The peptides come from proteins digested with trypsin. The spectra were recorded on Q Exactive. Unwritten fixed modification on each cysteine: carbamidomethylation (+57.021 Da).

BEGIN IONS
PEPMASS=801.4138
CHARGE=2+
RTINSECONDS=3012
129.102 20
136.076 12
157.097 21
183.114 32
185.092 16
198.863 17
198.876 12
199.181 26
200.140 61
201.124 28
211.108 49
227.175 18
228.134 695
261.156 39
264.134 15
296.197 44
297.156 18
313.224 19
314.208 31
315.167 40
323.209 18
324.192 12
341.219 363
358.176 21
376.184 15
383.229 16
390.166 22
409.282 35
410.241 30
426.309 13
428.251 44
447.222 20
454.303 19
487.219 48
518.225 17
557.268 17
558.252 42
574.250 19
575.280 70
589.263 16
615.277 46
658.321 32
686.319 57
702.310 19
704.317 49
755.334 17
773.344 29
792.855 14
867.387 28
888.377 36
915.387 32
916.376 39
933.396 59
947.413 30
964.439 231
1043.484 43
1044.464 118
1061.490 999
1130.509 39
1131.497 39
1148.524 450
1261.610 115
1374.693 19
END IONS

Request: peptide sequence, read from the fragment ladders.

The precursor m/z of 801.4138 at charge 2+ translates to a neutral mass of 1600.813 Da.

The y-ion series, read from the C-terminus, with a start of 19.018 (water plus a proton):
y2 261.156: +242.138 = a mass that would fit E + L/I, or K + N
y3 376.184: +115.028 = D
y4 447.222: +71.038 = A
y5 575.280: +128.058 = Q
y6 704.317: +129.037 = E
y7 867.387: +163.070 = Y
y8 964.439: +97.052 = P
y9 1061.490: +97.051 = P
y10 1148.524: +87.034 = S
y11 1261.610: +113.086 = L/I
y12 1374.693: +113.083 = L/I
From the last y ion to the whole peptide (MH+): 227.13 = a mass that would fit A + R, or L/I + N, or Q + V

The b ions, taken from the N-terminus, build up from a proton (1.007):
b2 228.134: +227.127 = a mass that would fit A + R, or L/I + N, or Q + V
b3 341.219: +113.085 = L/I
b4 454.303: +113.084 = L/I

Result: {227.127}LLSPPYEQAD{242.138}, incomplete where a mass is shown. L is written for L/I.

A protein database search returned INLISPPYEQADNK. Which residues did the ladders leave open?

Gap 227.127 -> IN (227.127)
Gap 242.138 -> NK (242.138)
The whole peptide comes to 1600.810 Da, against 1600.813 measured.

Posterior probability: 0.99
Ions assigned: 129.102 (y1-H2O), 136.076 (Imm-Y), 157.097 (int SP-CO), 183.114 (int IS-H2O), 185.092 (int SP), 199.181 (int LI-CO), 200.140 (a2), 201.124 (int IS), 211.108 (b2-NH3), 227.175 (int LI), 228.134 (b2), 261.156 (y2), 296.197 (int LIS-H2O), 313.224 (a3), 314.208 (int LIS), 323.209 (b3-H2O), 324.192 (b3-NH3), 341.219 (b3), 358.176 (y3-H2O), 376.184 (y3), 390.166 (int PYE), 426.309 (a4), 428.251 (int NLIS), 447.222 (y4), 454.303 (b4), 487.219 (int PPYE), 518.225 (int PYEQ), 557.268 (y5-H2O), 558.252 (y5-NH3), 575.280 (y5), 589.263 (int PYEQA), 615.277 (int PPYEQ), 686.319 (int PPYEQA), 704.317 (y6), 867.387 (y7), 947.413 (y8-NH3), 964.439 (y8), 1043.484 (y9-H2O), 1044.464 (y9-NH3), 1061.490 (y9), 1130.509 (y10-H2O), 1131.497 (y10-NH3), 1148.524 (y10), 1261.610 (y11), 1374.693 (y12)